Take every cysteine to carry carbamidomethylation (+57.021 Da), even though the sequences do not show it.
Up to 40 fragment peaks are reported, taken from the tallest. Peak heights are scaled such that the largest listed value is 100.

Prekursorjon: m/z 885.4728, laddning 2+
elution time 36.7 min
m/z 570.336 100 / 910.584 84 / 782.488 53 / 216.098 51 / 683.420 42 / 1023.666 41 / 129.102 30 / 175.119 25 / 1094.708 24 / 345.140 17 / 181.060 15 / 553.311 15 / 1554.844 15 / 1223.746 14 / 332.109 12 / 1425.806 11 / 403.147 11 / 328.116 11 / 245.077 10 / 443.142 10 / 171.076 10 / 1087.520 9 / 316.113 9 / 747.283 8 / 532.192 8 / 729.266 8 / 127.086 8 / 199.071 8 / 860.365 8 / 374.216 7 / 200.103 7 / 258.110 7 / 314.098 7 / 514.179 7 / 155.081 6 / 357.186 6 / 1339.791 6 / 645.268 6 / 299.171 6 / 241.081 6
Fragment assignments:
y1+: 175.119
b2-NH3+: 199.071
internal AQ: 200.103
b2+: 216.098
internal DE: 245.077
internal QE: 258.110
internal VAQ: 299.171
internal ESD-H2O: 314.098
internal DEA: 316.113
b3-NH3+: 328.116
internal ESD: 332.109
b3+: 345.140
y3-NH3+: 357.186
y3+: 374.216
internal SDEA: 403.147
y5-NH3+: 553.311
y5+: 570.336
y6+: 683.420
b7-H2O+: 729.266
b7+: 747.283
y7+: 782.488
b8+: 860.365
y8+: 910.584
y9+: 1023.666
b10+: 1087.520
y10+: 1094.708
y11+: 1223.746
y13+: 1425.806
y14+: 1554.844
Peptide: SQESDEAIKVIPVAQR (firm, 99%)
Calculated mass: 1768.9319 Da
Precursor mass error: -0.5 ppm
Bond coverage: 11 of 15
Measured neutral mass: 1768.931 Da
Order not fixed by the main ion series: S1-Q2, S4-D5, P12-V13, A14-Q15

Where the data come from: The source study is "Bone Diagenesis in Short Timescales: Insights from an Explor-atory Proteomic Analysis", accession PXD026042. This one is from Rattus rattus. Exploratory bottom-up proteomics of rat limb bones to see how post-mortem conditions affect bone protein decay over short forensic timescales. Whole carcasses and excised fleshed limbs were exposed on a plastic surface, and defleshed bones were buried in soil. Samples were retrieved at intervals over 28 weeks, with 0-week controls. Protease for the digest: trypsin. Acquisition instrument: Q Exactive HF.